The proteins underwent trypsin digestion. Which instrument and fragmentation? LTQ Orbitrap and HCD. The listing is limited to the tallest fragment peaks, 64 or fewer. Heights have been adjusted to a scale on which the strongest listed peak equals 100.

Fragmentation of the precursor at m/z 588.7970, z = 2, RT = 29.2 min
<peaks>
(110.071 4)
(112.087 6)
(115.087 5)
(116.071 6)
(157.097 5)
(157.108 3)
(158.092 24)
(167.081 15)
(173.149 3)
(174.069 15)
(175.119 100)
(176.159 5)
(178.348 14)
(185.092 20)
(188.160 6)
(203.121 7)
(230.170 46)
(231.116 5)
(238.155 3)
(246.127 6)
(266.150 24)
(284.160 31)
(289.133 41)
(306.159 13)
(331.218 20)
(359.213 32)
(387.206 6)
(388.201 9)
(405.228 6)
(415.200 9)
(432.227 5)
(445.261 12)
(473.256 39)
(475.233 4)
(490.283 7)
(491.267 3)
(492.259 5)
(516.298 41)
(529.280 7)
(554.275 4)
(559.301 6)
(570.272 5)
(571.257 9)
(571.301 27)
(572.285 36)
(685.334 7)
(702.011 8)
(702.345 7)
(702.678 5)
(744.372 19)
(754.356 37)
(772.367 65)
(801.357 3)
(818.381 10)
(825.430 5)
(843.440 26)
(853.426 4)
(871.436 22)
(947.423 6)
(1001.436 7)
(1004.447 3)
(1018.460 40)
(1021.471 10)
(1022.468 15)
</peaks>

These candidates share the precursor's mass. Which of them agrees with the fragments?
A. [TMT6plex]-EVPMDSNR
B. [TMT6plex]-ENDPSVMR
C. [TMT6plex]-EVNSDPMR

It's B: [TMT6plex]-ENDPSVMR. Ion matches (b and y): 3 for A, 10 for B and 5 for C.

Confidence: secure, 99%
Matched peaks:
112.087: R-NH3 immonium
157.097: internal PS-CO
157.108: y1-H2O
158.092: y1-NH3
167.081: internal PS-H2O
175.119: y1
185.092: internal PS
203.121: internal VM-CO
230.170: tag ion
231.116: internal VM
266.150: internal PSV-H2O
284.160: internal PSV
289.133: y2-NH3
306.159: y2
331.218: a1
359.213: b1
388.201: y3-NH3
405.228: y3
415.200: internal PSVM
445.261: a2
473.256: b2
475.233: y4-NH3
492.259: y4
570.272: b3-H2O
571.257: b3-NH3
571.301: y5-H2O
572.285: y5-NH3
685.334: b4
744.372: a5
754.356: b5-H2O
772.367: b5
801.357: y7-NH3
818.381: y7
843.440: a6
853.426: b6-H2O
871.436: b6